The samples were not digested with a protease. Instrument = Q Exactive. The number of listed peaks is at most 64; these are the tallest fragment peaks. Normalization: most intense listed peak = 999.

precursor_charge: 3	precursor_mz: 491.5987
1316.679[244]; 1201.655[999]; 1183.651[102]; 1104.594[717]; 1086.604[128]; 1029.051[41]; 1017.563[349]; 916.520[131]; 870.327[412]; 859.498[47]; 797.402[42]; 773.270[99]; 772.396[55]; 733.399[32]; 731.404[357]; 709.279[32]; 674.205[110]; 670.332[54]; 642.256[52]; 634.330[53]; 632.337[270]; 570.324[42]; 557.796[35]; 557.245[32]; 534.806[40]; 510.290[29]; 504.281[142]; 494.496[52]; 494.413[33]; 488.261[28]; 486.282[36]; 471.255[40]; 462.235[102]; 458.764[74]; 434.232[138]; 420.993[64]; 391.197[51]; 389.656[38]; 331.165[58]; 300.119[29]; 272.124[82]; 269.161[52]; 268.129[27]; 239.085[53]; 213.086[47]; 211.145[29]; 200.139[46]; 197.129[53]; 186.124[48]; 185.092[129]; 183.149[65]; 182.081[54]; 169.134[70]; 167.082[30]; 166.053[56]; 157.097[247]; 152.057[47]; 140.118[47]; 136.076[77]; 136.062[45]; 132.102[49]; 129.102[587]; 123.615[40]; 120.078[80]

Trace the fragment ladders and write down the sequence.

Since the precursor at m/z 491.5987 has charge 3+, its neutral mass is 1471.774 Da.

Reading from the C-terminal end, the y series starts at water plus a proton (19.018):
y? 391.197: +372.179 = a gap of unknown composition
y? 504.281: +113.084 = L/I
y? 632.337: +128.056 = Q
y? 731.404: +99.067 = V
y? 859.498: +128.094 = K
y? 916.520: +57.022 = G
y? 1017.563: +101.043 = T
y? 1104.594: +87.031 = S
y? 1201.655: +97.061 = P
y? 1316.679: +115.024 = D
Last y ion to whole peptide (MH+): 156.10 = a gap, perhaps R, or G + V

The b series goes from the N-terminus, and its starting value is a proton (1.007):
b? 157.097: +156.090 = a gap, perhaps R, or G + V
b? 272.124: +115.027 = D

Putting the steps together: [156.090 Da]DPSTGKVQL[372.179 Da]. This is not a full sequence. Leu and Ile weigh the same, so both are written L.

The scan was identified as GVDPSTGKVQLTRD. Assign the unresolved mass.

GV accounts for the 156.090 gap (calc. 156.090).
TRD accounts for the 372.179 gap (calc. 372.176).
Total: 1471.763 Da calculated, 1471.774 Da from the precursor.

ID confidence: confident
Identified fragments: 391.197 [y3]; 504.281 [y4]; 632.337 [y5]; 731.404 [y6]; 859.498 [y7]; 916.520 [y8]; 458.764 [y8^2]; 1017.563 [y9]; 1104.594 [y10]; 1201.655 [y11]; 1316.679 [y12]; 157.097 [b2]; 272.124 [b3]; 129.102 [a2]; 167.082 [PS-H2O internal]; 185.092 [PS internal]; 186.124 [GK internal]; 213.086 [DP internal]; 300.119 [DPS internal]; 471.255 [PSTGK internal]; 570.324 [PSTGKV internal]